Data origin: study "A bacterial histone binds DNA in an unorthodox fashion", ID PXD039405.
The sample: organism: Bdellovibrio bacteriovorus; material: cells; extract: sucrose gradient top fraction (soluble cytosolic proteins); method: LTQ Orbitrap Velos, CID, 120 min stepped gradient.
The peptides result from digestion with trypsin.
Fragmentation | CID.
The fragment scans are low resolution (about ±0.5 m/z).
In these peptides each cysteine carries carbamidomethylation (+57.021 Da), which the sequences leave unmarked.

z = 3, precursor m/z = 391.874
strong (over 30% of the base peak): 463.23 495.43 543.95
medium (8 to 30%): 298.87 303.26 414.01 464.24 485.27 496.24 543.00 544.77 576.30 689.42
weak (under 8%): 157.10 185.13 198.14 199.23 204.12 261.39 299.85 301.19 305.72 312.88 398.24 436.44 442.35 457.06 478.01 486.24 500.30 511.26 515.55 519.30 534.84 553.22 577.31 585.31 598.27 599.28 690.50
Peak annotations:
m/z 157.10: a(2)
m/z 185.13: b(2)
m/z 204.12: y(2)
m/z 303.26: y(3)
m/z 414.01: y(7)^2
m/z 463.23: y(4)
m/z 464.24: y(4) M+1
m/z 485.27: b(4)
m/z 495.43: y(8)^2
m/z 543.95: y(9)^2
m/z 576.30: y(5)
m/z 577.31: y(5) M+1
m/z 598.27: b(5)
m/z 689.42: y(6)
m/z 690.50: y(6) M+1
Putative peptide: SPYHLLCVGK
Est. probability: 99%
Competing matches: -
PTMs: only the fixed ones | Formula: C53H84N14O14S | Monoisotopic mass: 1172.6012 Da | Intensity explained: 69% | Cleavages seen: 8 of 9 | Stretches of unproven order: G9-K10